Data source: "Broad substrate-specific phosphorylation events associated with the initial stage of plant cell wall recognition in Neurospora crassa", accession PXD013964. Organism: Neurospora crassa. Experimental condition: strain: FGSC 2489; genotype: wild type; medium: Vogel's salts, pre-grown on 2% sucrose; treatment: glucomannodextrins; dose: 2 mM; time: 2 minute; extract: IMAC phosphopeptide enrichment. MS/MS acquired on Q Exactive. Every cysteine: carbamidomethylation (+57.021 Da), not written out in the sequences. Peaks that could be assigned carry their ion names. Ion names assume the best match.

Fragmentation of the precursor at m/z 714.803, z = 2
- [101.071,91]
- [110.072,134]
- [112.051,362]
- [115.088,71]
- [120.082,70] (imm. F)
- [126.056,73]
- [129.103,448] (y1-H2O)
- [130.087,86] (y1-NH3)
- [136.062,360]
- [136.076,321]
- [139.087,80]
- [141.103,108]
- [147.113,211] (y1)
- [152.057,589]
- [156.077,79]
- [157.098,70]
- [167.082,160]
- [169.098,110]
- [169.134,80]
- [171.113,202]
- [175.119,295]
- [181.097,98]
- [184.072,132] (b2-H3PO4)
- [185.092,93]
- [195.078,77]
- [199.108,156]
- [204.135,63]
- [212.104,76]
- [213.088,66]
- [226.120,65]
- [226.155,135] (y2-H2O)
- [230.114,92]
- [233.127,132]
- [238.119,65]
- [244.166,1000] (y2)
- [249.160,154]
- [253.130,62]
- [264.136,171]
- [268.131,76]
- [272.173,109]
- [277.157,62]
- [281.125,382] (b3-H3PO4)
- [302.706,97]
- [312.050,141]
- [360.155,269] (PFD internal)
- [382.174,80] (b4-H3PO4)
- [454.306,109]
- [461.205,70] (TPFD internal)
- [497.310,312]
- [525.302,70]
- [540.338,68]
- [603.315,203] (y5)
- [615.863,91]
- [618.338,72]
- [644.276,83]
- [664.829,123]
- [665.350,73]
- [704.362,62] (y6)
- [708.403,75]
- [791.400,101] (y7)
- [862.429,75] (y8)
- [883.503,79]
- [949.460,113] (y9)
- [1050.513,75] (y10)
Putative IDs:
#1 S(+79.97)NPTSASTPFDPK | 99%
Modifications: phosphorylation on S1
Calculated mass: 1427.5970 Da
Bond coverage: 8 of 12
Observed mass: 1427.591 Da
Order taken from the database: S1-P3, P9-D11